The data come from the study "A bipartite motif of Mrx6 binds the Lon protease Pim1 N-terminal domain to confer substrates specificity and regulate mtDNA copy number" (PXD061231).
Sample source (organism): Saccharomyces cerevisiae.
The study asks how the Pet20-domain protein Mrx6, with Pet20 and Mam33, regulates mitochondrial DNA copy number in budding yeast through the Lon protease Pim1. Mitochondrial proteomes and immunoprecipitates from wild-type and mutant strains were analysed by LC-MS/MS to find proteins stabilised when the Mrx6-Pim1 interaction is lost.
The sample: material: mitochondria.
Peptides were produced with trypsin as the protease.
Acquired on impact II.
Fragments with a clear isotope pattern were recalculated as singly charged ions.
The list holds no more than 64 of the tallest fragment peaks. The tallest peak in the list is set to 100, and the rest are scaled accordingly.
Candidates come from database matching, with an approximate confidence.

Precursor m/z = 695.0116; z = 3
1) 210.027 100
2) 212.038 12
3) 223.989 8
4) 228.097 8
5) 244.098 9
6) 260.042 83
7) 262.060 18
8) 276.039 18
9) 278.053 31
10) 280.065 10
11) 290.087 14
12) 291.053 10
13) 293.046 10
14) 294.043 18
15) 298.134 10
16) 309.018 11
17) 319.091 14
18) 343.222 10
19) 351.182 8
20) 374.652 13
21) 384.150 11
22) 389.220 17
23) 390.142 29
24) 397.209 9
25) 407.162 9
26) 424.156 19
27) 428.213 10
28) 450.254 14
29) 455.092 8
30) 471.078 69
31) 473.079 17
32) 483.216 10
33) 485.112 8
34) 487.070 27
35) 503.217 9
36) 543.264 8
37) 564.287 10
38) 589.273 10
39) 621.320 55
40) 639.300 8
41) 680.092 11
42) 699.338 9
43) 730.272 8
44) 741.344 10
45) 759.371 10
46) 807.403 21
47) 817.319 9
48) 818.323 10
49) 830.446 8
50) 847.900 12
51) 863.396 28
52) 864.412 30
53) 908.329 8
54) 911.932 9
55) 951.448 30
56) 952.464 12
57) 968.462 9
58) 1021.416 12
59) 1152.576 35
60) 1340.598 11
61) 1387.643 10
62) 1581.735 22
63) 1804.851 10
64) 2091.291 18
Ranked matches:
  FLQLANEDPRYFPSEEK (90%)
Monoisotopic mass: 2082.0058 Da; Precursor error: +3.4 ppm; Explained intensity: 11%; From protein: 2-oxoglutarate dehydrogenase, mitochondrial (KGD1, P20967); Residues: 792-808; Taxon: Saccharomyces cerevisiae; Residues the ladder does not order: A5-D8, P9-F12, P13-K17
What each peak is: {"389.22": "b3", "589.27": "y5", "847.90": "y14^2", "911.93": "y15^2", "968.46": "y16^2", "1152.58": "y9", "1581.74": "y13", "1804.85": "y15-H2O"}